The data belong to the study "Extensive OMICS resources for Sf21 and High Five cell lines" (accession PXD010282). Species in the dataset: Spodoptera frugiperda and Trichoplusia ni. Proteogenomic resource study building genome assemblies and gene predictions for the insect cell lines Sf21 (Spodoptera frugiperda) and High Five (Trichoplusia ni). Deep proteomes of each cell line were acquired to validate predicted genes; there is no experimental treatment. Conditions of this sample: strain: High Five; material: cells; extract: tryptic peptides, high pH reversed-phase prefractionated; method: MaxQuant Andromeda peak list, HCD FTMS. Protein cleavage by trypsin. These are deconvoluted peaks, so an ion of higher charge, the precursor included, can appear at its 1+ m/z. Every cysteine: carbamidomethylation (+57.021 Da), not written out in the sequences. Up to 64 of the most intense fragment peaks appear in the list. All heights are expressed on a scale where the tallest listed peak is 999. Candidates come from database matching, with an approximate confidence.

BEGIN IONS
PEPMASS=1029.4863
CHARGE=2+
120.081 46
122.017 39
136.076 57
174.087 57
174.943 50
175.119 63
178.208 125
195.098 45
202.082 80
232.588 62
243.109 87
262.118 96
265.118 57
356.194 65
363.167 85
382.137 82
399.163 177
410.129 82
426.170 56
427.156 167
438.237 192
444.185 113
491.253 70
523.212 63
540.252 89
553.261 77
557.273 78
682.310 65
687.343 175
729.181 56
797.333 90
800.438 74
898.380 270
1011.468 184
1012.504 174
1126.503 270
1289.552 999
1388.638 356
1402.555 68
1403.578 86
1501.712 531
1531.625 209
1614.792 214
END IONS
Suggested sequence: NSNGAILVYDITDEDSFGK
Certainty: firm
Next best: none found
Mods: none | Elemental formula: C89H136N22O34 | Calculated mass: 2056.9589 Da | Error: -0.4 ppm | Explained intensity: 68% | Backbone bonds with an ion: 12 of 18 | Order not fixed by the main ion series: N1-S2, N3-A5, S16-K19
Identified fragments: immonium F = 120.081, immonium Y = 136.076, a2 = 174.087, b2 = 202.082, int(NGA) = 243.109, int(NGAI) = 356.194, b5-H2O = 426.170, b5-NH3 = 427.156, y4 = 438.237, b5 = 444.185, int(LVYD) = 491.253, y5 = 553.261, b6 = 557.273, y6 = 682.310, y7 = 797.333, y8 = 898.380, y9 = 1011.468, y10 = 1126.503, y11 = 1289.552, y12 = 1388.638, y13 = 1501.712, y14 = 1614.792